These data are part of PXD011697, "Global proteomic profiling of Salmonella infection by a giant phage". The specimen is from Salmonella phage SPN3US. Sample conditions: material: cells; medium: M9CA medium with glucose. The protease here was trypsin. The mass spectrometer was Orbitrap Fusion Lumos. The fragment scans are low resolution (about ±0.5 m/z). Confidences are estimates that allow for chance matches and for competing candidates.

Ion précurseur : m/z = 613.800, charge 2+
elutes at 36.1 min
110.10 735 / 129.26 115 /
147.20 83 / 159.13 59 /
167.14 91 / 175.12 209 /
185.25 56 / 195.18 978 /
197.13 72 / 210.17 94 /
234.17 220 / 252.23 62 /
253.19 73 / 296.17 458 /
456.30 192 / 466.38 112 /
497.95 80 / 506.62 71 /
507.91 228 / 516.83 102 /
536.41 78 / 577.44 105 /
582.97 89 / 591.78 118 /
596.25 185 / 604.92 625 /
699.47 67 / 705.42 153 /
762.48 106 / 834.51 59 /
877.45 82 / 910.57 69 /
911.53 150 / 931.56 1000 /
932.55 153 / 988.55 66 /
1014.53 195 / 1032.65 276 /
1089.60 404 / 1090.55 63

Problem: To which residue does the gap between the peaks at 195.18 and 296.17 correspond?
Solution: Measured gap 100.99 versus residue mass 101.05: a match to threonine (T).

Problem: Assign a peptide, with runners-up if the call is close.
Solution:
1) HGTPEQSAMIR (firm)

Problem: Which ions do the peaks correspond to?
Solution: 931.56 is y8; 195.18 is b2; 604.92 is parent-H2O^2; 296.17 is b3; 1089.60 is y10; 1032.65 is y9; 507.91 is y9-H2O^2; 175.12 is y1; 1014.53 is y9-H2O; 705.42 is y6; 932.55 is y8 isotope; 466.38 is y8^2; 577.44 is y5; 516.83 is y9^2; 167.14 is a2; 536.41 is y10-H2O^2; 1090.55 is y10 isotope; 834.51 is y7

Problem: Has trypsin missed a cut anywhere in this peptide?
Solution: There are none.

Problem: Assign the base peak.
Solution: It is y8 at m/z 931.56: the last 8 residues (PEQSAMIR), charge 1+.

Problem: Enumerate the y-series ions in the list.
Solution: y1, y5, y6, y7, y8, y9 and y10.